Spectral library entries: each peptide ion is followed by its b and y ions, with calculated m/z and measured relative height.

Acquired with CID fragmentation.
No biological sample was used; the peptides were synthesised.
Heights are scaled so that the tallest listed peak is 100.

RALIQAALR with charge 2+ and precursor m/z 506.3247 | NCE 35
855.541; 86 [y8] | 837.531; 100 [b8] | 784.504; 46 [y7] | 724.446; 93 [b7] | 671.420; 32 [y6]
653.409; 46 [b6] | 582.372; 29 [b5] | 558.336; 29 [y5] | 454.314; 25 [b4] | 430.277; 32 [y4]
428.274; 14 [y8++] | 419.269; 14 [b8++] | 362.727; 11 [b7++] | 359.240; 11 [y3] | 341.230; 14 [b3]
327.208; 21 [b6++] | 291.690; 11 [b5++] | 288.203; 11 [y2] | 228.146; 7 [b2] | 227.660; 4 [b4++]
175.119; 54 [y1]

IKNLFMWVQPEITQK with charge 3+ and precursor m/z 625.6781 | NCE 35
1160.629; 10 [b9] | 1032.570; 14 [b8] | 942.525; 7 [y8] | 933.502; 8 [b7] | 881.471; 2 [y14++]
864.961; 1 [b14++] | 843.457; 27 [y7] | 817.424; 2 [y13++] | 750.408; 3 [b12++] | 747.422; 16 [b6]
715.398; 100 [y6] | 703.860; 8 [y11++] | 693.866; 2 [b11++] | 618.346; 2 [y5] | 616.382; 13 [b5]
580.818; 33 [b9++] | 564.806; 24 [y9++] | 516.789; 13 [b8++] | 489.303; 3 [y4] | 471.766; 4 [y8++]
469.313; 5 [b4] | 467.254; 3 [b7++] | 422.232; 5 [y7++] | 376.219; 7 [y3] | 358.203; 25 [y6++]
356.229; 1 [b3] | 242.186; 1 [b2]

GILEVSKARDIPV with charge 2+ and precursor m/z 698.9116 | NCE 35
1226.710; 2 [y11] | 1182.684; 100 [b11] | 1113.626; 6 [y10] | 1069.600; 32 [b10] | 984.584; 15 [y9]
954.573; 5 [b9] | 885.515; 28 [y8] | 798.483; 14 [y7] | 727.435; 2 [b7] | 670.388; 34 [y6]
640.372; 47 [b12++] | 613.859; 21 [y11++] | 599.351; 17 [y5] | 591.846; 29 [b11++] | 557.317; 9 [y10++]
535.304; 35 [b10++] | 512.308; 8 [b5] | 492.795; 6 [y9++] | 477.790; 3 [b9++] | 443.250; 2 [y4]
413.239; 11 [b4] | 399.740; 3 [b8++] | 328.223; 10 [y3] | 284.197; 5 [b3] | 215.139; 24 [y2]

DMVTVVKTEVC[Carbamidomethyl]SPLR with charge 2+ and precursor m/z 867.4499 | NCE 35
1559.781; 5 [b14] | 1487.825; 2 [y13] | 1446.697; 2 [b13] | 1388.757; 10 [y12] | 1349.644; 2 [b12]
1287.709; 10 [y11] | 1262.612; 2 [b11] | 1188.641; 43 [y10] | 1102.581; 6 [b10] | 1089.572; 54 [y9]
1003.513; 7 [b9] | 961.477; 69 [y8] | 874.470; 4 [b8] | 860.429; 13 [y7] | 809.936; 100 [y14++]
780.394; 7 [b14++] | 744.416; 18 [y13++] | 731.387; 22 [y6] | 723.852; 5 [b13++] | 694.882; 22 [y12++]
675.326; 4 [b12++] | 645.328; 6 [b6] | 644.358; 5 [y11++] | 632.318; 17 [y5] | 631.810; 2 [b11++]
594.824; 5 [y10++] | 551.794; 2 [b10++] | 546.259; 10 [b5] | 545.290; 4 [y9++] | 502.260; 2 [b9++]
481.242; 2 [y8++] | 472.288; 8 [y4] | 447.191; 6 [b4] | 437.739; 1 [b8++] | 387.215; 1 [b7++]
385.256; 5 [y3] | 346.143; 5 [b3] | 288.203; 4 [y2] | 247.075; 1 [b2]

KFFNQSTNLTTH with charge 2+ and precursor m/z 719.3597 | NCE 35
1309.617; 48 [y11] | 1282.643; 100 [b11] | 1181.595; 67 [b10] | 1162.549; 56 [y10] | 1080.547; 55 [b9]
1015.480; 48 [y9] | 967.463; 17 [b8] | 901.437; 14 [y8] | 853.420; 12 [b7] | 773.379; 62 [y7]
752.373; 8 [b6] | 686.347; 25 [y6] | 665.341; 16 [b5] | 655.312; 23 [y11++] | 641.825; 3 [b11++]
591.301; 5 [b10++] | 585.299; 19 [y5] | 581.778; 9 [y10++] | 540.777; 8 [b9++] | 537.282; 9 [b4]
508.244; 3 [y9++] | 484.235; 2 [b8++] | 471.256; 14 [y4] | 423.239; 9 [b3] | 358.172; 28 [y3]
276.171; 9 [b2] | 257.124; 28 [y2]

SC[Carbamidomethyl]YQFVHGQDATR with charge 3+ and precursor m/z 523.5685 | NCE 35
784.370; 1 [y7] | 741.333; 1 [y12++] | 661.318; 100 [y11++] | 647.311; 2 [y6] | 579.786; 12 [y10++]
515.757; 9 [y9++] | 462.231; 2 [y4] | 442.223; 3 [y8++] | 411.133; 2 [b3] | 392.688; 4 [y7++]
347.204; 1 [y3] | 248.070; 9 [b2]

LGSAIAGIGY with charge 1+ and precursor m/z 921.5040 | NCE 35
808.420; 3 [y9] | 751.398; 8 [y8] | 740.430; 23 [b9] | 683.409; 100 [b8] | 664.366; 2 [y7]
593.329; 6 [y6] | 570.325; 29 [b7] | 513.303; 10 [b6] | 480.245; 12 [y5] | 442.266; 6 [b5]

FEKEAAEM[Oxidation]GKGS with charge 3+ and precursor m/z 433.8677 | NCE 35
805.373; 5 [b7] | 695.303; 1 [y7] | 676.330; 17 [b6] | 624.266; 10 [y6] | 605.293; 8 [b5]
597.777; 5 [b11++] | 576.764; 15 [y11++] | 569.266; 3 [b10++] | 534.256; 4 [b4] | 512.242; 100 [y10++]
495.223; 30 [y5] | 476.708; 9 [b8++] | 405.213; 3 [b3] | 403.190; 18 [b7++] | 383.674; 2 [y8++]
348.188; 37 [y4] | 338.669; 11 [b6++] | 312.637; 11 [y6++] | 303.150; 2 [b5++] | 291.166; 2 [y3]
277.118; 19 [b2] | 248.115; 6 [y5++] | 203.110; 1 [b3++] | 163.071; 2 [y2]

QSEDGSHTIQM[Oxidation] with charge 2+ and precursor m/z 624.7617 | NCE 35
1083.470; 69 [b10] | 1033.426; 18 [y9] | 955.412; 68 [b9] | 904.383; 23 [y8] | 842.328; 13 [b8]
789.356; 35 [y7] | 741.280; 5 [b7] | 732.334; 11 [y6] | 645.302; 13 [y5] | 604.221; 3 [b6]
560.732; 34 [y10++] | 542.239; 48 [b10++] | 517.189; 13 [b5] | 508.244; 21 [y4] | 478.209; 10 [b9++]
460.167; 10 [b4] | 452.695; 8 [y8++] | 421.667; 5 [b8++] | 407.196; 15 [y3] | 395.182; 3 [y7++]
345.140; 8 [b3] | 323.155; 3 [y5++] | 294.112; 100 [y2] | 216.098; 3 [b2]